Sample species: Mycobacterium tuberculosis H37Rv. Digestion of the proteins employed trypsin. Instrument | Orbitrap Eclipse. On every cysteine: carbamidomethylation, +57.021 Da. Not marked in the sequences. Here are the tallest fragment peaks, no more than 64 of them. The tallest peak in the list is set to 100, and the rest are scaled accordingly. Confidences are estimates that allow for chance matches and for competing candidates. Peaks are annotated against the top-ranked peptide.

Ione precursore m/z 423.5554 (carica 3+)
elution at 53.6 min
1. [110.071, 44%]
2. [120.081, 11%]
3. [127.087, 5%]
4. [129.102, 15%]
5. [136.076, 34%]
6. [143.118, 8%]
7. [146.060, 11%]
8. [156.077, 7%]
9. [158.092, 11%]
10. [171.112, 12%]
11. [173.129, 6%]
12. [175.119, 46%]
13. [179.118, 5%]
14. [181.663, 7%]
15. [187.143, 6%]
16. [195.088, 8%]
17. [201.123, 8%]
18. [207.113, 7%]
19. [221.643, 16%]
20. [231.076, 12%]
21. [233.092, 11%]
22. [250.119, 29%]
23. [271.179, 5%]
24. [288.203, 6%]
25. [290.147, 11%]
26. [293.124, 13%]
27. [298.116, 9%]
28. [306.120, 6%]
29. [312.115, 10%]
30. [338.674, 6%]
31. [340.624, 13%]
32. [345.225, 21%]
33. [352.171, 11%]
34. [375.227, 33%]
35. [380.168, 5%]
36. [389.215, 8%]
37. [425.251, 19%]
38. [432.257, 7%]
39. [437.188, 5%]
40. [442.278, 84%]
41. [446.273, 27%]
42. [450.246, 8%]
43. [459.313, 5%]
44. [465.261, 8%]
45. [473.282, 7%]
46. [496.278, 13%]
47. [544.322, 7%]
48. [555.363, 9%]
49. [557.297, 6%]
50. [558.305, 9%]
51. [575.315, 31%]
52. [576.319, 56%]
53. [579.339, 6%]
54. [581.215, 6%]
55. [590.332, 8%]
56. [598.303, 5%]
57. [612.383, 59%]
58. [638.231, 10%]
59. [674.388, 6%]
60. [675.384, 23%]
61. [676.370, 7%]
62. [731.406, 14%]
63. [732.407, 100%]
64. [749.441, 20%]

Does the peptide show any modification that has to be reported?
No, there is none to report.

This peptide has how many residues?
Number of residues: 12.

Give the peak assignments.
110.071 imm H | 136.076 imm Y | 158.092 y1-NH3+ | 175.119 y1+ | 195.088 internal-HG | 221.643 y4++ | 250.119 a2+ | 271.179 y2-NH3+ | 288.203 y2+ | 345.225 y3+ | 375.227 y7++ | 380.168 internal-GGQH | 425.251 y4-NH3+ | 442.278 y4+ | 496.278 y10++ | 555.363 y5+ | 612.383 y6+ | 749.441 y7+

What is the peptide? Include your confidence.
NYGGQHGLPGLR
Probability correct: 0.99
Competing matches: none in contention
Likely co-fragmented peptide: LGVEASLR, charge 2, m/z 422.75; its peaks: 171.112 b2+ | 446.273 y4+ | 557.297 b6+ | 575.315 y5+ | 674.388 y6+ | 731.406 y7+